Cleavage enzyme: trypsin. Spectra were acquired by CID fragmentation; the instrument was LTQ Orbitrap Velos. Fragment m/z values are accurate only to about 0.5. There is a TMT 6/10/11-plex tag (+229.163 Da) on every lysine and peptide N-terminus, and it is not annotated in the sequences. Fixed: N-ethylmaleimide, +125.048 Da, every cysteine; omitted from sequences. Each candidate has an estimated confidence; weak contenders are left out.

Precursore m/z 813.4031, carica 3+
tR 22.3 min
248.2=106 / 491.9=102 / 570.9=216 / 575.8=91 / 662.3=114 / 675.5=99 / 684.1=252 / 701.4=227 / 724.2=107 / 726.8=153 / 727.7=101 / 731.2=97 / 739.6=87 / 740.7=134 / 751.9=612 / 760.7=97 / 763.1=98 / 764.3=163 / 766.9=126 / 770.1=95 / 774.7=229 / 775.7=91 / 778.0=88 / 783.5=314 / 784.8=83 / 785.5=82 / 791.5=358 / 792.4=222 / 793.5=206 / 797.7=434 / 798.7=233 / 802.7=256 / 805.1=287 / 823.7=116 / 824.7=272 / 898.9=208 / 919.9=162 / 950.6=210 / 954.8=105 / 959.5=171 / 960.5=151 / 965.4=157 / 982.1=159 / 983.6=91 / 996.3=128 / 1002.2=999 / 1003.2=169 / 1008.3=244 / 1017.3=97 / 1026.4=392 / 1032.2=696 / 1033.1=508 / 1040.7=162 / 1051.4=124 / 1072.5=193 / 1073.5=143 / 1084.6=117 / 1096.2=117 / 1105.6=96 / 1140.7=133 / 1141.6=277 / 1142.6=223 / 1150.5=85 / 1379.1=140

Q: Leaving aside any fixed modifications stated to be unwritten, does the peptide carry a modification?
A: No, none.

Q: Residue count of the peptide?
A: A total of 19 residues.

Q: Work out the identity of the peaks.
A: 491.9 (y7++), 1140.7 (y9), 570.9 (y9++), 684.1 (y11++), 740.7 (y12++), 824.7 (y14++), 1040.7 (y18++), 662.3 (b4), 791.5 (b5), 959.5 (b7), 1072.5 (b8), 965.4 (y7-NH3), 792.4 (b5 13C), 1073.5 (b8 13C)

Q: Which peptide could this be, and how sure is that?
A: ESSEEPALPEGTPTCQRPR, 0.99

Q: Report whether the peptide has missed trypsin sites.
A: None were missed.

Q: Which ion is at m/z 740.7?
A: The signal at m/z 740.7 corresponds to y12++, namely the last 12 residues (LPEGTPTCQRPR), charge 2+.

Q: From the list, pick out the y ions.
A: y7, y9, y11, y12, y14 and y18.

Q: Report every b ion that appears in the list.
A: b4, b5, b7 and b8.